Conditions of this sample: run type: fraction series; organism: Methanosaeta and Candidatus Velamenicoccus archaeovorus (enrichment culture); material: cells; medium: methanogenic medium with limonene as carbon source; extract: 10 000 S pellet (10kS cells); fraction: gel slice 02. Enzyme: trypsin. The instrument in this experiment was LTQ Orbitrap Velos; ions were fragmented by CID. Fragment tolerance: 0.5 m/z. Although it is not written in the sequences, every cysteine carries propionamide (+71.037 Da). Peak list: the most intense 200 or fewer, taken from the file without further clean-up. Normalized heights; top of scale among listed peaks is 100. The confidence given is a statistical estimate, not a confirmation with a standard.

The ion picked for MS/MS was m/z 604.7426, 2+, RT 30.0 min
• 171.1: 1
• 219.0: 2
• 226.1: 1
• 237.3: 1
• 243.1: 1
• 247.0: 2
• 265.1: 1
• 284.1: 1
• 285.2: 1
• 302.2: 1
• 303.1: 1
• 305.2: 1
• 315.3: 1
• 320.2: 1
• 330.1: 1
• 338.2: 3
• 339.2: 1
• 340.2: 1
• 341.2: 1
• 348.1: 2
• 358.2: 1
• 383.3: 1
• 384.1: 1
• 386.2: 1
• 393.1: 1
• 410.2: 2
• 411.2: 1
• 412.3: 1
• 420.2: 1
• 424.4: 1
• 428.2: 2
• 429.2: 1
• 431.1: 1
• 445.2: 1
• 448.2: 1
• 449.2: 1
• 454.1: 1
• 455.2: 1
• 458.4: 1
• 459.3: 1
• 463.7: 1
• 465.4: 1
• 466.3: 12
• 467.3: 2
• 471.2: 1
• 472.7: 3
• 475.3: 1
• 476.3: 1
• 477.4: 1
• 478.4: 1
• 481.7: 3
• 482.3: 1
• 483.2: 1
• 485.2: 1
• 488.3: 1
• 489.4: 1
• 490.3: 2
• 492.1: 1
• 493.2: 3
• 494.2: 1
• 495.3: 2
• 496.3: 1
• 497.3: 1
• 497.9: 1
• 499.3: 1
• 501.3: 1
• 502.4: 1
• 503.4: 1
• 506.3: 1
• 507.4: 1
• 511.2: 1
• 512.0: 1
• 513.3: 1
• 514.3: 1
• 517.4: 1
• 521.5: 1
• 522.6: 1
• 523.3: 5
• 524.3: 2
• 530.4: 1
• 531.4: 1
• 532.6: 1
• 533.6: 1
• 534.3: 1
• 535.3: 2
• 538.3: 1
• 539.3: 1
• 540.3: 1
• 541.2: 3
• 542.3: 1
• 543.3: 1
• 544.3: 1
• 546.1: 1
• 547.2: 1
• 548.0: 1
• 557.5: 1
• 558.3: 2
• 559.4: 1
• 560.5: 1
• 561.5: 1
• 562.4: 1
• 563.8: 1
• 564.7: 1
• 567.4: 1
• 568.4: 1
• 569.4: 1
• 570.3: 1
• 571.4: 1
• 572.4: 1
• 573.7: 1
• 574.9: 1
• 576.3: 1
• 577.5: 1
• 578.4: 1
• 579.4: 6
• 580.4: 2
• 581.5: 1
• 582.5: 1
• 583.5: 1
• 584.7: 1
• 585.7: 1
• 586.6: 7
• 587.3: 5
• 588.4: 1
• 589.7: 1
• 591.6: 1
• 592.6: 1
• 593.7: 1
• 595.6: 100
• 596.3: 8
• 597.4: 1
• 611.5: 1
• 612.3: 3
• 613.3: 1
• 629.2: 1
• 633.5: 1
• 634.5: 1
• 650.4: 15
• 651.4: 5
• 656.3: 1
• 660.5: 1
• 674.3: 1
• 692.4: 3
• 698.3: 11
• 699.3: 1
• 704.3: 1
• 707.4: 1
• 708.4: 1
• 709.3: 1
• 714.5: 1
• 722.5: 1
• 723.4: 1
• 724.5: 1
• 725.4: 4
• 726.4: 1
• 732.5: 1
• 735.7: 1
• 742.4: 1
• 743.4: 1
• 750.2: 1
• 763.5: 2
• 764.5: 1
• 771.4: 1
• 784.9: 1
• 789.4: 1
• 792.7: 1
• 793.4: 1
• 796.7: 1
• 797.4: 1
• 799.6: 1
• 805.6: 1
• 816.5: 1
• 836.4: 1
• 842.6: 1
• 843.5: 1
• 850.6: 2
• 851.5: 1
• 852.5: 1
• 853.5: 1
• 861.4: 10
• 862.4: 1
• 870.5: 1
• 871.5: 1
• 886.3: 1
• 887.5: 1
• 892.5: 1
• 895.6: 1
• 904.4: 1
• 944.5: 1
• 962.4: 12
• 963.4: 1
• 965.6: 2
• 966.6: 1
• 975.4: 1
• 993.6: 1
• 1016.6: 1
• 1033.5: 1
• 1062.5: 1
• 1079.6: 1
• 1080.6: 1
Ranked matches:
#1 DMTYYDDASK (strong, 90%)
Mods: none | Theoretical neutral mass: 1207.4703 Da | Precursor mass error: +0.3 ppm | Explained intensity: 45% | Stretches of unproven order: D1-M2, Y5-K10
Labelled peaks: y8-H2O 2+ at 472.7; y8 2+ at 481.7; b4-H2O at 493.2; b4-H2O 13C at 494.2; prec-H2O 2+ at 595.6; y6 at 698.3; y6 13C at 699.3; y7 at 861.4; y7 13C at 862.4; y8 at 962.4; y8 13C at 963.4